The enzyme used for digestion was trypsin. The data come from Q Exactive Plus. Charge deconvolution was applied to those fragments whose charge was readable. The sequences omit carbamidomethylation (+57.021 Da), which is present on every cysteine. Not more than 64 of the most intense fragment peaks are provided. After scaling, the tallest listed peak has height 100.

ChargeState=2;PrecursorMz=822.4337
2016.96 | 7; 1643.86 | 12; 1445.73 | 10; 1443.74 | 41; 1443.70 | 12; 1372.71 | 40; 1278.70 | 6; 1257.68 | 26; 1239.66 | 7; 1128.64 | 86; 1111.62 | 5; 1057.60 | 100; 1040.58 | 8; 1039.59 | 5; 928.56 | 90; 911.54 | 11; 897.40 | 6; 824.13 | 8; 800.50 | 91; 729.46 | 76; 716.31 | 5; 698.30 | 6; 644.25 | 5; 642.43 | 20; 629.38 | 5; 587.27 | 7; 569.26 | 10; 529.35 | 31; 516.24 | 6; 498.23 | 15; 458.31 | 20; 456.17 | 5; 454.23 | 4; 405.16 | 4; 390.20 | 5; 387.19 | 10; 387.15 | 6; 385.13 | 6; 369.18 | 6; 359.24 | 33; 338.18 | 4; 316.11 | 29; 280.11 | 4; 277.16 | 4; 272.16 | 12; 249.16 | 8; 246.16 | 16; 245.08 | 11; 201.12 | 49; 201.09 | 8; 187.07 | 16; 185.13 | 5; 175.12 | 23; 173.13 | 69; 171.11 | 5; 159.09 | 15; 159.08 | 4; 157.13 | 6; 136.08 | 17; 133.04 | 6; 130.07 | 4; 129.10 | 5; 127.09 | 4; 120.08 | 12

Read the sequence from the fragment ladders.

The precursor at m/z 822.4337, charge 2+, has a neutral mass of 1642.853 Da.

The y ions, taken from the C-terminus, build up from water plus a proton (19.018):
y1 175.12: +156.10 = R
y2 246.16: +71.04 = A
y3 359.24: +113.08 = L/I
y4 458.31: +99.07 = V
y5 529.35: +71.04 = A
y6 642.43: +113.08 = L/I
y7 729.46: +87.03 = S
y8 800.50: +71.04 = A
y9 928.56: +128.06 = Q
y10 1057.60: +129.04 = E
y11 1128.64: +71.04 = A
y12 1257.68: +129.04 = E
y13 1372.71: +115.03 = D
y14 1443.74: +71.03 = A
How far from the last y ion to MH+? 200.12 = a gap that may be L/I + S, or T + V (this step gives no order)

b series read N-terminus first; origin at a proton (1.007):
b2 201.12: +200.11 = a gap that may be L/I + S, or T + V (this step gives no order)
b3 272.16: +71.04 = A
b4 387.19: +115.03 = D
b6 587.27: +200.08 = a gap that may be A + E (this step gives no order)
b7 716.31: +129.04 = E

Result: (200.11 Da)ADEAEQASLAVLAR, incomplete where a mass is shown. Any L could be I.

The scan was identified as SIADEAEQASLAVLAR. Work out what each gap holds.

200.11 Da is SI, whose residues add up to 200.116.
Total: 1642.853 Da calculated, 1642.853 Da from the precursor.

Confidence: 99%
Explained peaks: 175.12 [y1] | 246.16 [y2] | 359.24 [y3] | 458.31 [y4] | 529.35 [y5] | 642.43 [y6] | 729.46 [y7] | 800.50 [y8] | 928.56 [y9] | 1057.60 [y10] | 1128.64 [y11] | 1257.68 [y12] | 1372.71 [y13] | 1443.74 [y14] | 201.12 [b2] | 272.16 [b3] | 387.19 [b4] | 587.27 [b6] | 716.31 [b7] | 1039.59 [y10-H2O] | 1040.58 [y10-NH3] | 1111.62 [y11-NH3] | 1239.66 [y12-H2O] | 369.18 [b4-H2O] | 498.23 [b5-H2O] | 569.26 [b6-H2O] | 698.30 [b7-H2O] | 897.40 [b9-H2O] | 173.13 [a2] | 1643.86 [p] | 157.13 [int IA-CO] | 159.08 [int AS] | 171.11 [int AV] | 185.13 [int IA] | 187.07 [int AD] | 201.09 [int EA] | 245.08 [int DE] | 316.11 [int ADE] | 387.15 [int ADEA]